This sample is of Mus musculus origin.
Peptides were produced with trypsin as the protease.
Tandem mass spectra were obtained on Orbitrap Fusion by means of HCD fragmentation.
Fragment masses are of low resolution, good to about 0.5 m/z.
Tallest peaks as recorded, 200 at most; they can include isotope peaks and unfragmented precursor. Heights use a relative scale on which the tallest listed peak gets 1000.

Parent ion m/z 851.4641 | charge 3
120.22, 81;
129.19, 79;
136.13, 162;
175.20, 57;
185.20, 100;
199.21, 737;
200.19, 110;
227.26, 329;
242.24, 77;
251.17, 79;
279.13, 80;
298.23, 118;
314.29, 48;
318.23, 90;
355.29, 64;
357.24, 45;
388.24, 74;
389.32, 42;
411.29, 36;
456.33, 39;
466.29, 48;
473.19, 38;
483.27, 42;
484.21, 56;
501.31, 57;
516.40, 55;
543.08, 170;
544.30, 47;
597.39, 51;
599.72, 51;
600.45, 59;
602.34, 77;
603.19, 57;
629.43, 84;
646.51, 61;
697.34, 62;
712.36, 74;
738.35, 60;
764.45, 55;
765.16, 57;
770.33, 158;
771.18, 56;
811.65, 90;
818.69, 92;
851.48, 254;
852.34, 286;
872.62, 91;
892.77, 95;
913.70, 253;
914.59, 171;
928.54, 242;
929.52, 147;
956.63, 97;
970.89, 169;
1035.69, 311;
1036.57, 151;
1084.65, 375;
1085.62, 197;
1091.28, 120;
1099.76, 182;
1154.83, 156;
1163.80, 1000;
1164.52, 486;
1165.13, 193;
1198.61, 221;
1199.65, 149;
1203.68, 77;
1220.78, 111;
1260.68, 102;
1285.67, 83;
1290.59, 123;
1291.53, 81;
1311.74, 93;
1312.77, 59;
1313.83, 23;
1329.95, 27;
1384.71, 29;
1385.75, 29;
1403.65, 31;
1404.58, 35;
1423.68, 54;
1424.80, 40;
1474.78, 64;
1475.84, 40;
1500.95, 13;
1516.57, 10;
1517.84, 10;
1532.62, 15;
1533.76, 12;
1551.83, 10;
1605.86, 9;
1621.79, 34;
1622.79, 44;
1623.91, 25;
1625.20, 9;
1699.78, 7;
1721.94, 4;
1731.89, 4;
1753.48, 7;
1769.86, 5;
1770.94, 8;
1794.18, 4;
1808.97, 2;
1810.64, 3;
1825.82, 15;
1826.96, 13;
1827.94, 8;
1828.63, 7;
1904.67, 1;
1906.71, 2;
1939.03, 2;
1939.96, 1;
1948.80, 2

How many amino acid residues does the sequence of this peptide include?
Residue count: 23.

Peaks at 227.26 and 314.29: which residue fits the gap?
Subtraction gives 87.03, which matches the residue mass of serine (S) (87.03).

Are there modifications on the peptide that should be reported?
None.

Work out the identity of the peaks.
388.24 is y3+ +LKK, 516.40 is y4+ +Q, 629.43 is y5+ +L, 872.62 is y8+ +SGV, 1084.65 is y10+ +PD, 543.08 is y10++, 1198.61 is y11+ +N, 599.72 is y11++, 1311.74 is y12+ +L, 1474.78 is y13+ +Y, 1621.79 is y14+ +F, 811.65 is y14++, 913.70 is y16++ +GF, 1939.03 is y17+ +L, 1163.80 is y21++, 227.26 is b2+ +II, 314.29 is b3+ +S, 1203.68 is b22++, 1154.83 is y21-H2O++, 597.39 is b6-NH3+, 199.21 is a2+, 120.22 is Imm-F, 136.13 is Imm-Y, 1085.62 is y10+ iso1, 1199.65 is y11+ iso1, 1312.77 is y12+ iso1, 1475.84 is y13+ iso1, 1939.96 is y17+ iso1

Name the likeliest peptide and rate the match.
IISGNELGFFYLNPDSGVLQLKK (0.99)

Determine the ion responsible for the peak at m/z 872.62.
m/z 872.62 is due to y8+, that is, the last 8 residues (SGVLQLKK), charge 1+.

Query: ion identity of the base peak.
The peak at m/z 1163.80 is y21++: the last 21 residues (SGNELGFFYLNPDSGVLQLKK), charge 2+.